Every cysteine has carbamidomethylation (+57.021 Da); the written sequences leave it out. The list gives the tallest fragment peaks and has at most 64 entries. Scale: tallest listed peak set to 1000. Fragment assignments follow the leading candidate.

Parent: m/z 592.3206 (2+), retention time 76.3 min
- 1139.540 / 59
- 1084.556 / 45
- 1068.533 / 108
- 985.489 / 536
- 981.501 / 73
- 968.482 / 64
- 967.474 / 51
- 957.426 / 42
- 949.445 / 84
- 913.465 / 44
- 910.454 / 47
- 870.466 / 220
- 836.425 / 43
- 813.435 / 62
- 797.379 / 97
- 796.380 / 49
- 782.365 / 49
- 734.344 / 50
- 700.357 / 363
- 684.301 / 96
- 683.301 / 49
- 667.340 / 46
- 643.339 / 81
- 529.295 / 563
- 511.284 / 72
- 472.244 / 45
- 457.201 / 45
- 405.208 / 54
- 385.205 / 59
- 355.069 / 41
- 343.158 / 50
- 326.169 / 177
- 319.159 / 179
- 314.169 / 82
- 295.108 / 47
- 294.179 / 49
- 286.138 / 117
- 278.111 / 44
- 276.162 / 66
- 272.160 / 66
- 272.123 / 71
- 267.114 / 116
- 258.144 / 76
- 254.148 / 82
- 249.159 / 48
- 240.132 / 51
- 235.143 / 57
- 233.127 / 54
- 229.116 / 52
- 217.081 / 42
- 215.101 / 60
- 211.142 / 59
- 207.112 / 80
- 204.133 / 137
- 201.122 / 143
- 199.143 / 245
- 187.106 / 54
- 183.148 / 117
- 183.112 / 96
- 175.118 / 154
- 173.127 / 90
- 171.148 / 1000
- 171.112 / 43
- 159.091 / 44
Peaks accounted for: 204.133: y2+ +GK; 319.159: y3+ +D; 529.295: y5+ +PL; 643.339: y6+ +N; 700.357: y7+ +G; 813.435: y8+ +L; 870.466: y9+ +G; 985.489: y10+ +D; 1084.556: y11+ +V; 199.143: b2+ +VV; 314.169: b3+ +D; 187.106: y2-NH3+; 511.284: y5-H2O+; 967.474: y10-H2O+; 171.148: a2+; 171.112: GL internal; 183.148: PL-CO internal; 201.122: LD-CO internal; 211.142: PL internal; 215.101: VD internal; 229.116: LD internal; 272.123: VDG internal; 286.138: DGL internal; 326.169: PLD internal; 343.158: DGLG internal; 385.205: VDGL internal
What it could be: {"VVDGLGNPLDGK": "high"}
Modified residues: none
Precursor error: +1.9 ppm
Bond coverage: 9 of 11
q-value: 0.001
Observed mass: 1182.627 Da

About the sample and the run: Proteins were cut into peptides with trypsin. The experiment used Q Exactive as its mass spectrometer.